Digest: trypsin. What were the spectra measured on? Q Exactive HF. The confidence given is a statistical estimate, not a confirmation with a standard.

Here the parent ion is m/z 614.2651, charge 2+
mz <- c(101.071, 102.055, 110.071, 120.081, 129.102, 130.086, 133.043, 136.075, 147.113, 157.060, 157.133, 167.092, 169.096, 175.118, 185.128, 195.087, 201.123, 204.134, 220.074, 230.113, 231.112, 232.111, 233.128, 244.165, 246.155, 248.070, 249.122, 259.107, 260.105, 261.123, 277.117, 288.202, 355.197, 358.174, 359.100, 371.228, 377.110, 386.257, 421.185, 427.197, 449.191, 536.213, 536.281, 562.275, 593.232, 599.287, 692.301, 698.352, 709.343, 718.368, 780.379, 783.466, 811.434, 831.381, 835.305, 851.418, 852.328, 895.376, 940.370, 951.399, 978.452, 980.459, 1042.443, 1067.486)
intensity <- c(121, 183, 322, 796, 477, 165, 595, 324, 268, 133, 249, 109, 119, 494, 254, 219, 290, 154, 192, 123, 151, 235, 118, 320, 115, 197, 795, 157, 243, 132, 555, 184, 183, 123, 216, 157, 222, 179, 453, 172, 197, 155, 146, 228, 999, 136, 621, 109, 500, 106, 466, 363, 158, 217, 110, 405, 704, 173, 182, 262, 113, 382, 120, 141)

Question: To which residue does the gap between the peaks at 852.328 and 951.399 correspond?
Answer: The peaks are 99.071 apart, matching valine (V) with residue mass 99.068.

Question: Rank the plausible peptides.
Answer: EFVC[Carbamidomethyl]VGDGC[Carbamidomethyl]GK (0.90)

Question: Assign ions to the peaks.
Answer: 147.113 y1 +K | 204.134 y2 +G | 421.185 y4 +GC[Carbamidomethyl] | 593.232 y6 +GD | 852.328 y8 +C[Carbamidomethyl]V | 951.399 y9 +V | 277.117 b2 +EF | 536.213 b4 +VC[Carbamidomethyl] | 692.301 b6 +VG | 129.102 y1-H2O | 130.086 y1-NH3 | 835.305 y8-NH3 | 259.107 b2-H2O | 358.174 b3-H2O | 102.055 a1 | 249.122 a2 | 120.081 immonium F | 133.043 immonium C(cam)

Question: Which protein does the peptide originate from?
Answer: NudC domain-containing protein 1 (LOC116296445, A0A6P8I5Q9, Actinia tenebrosa), residues 124 to 134.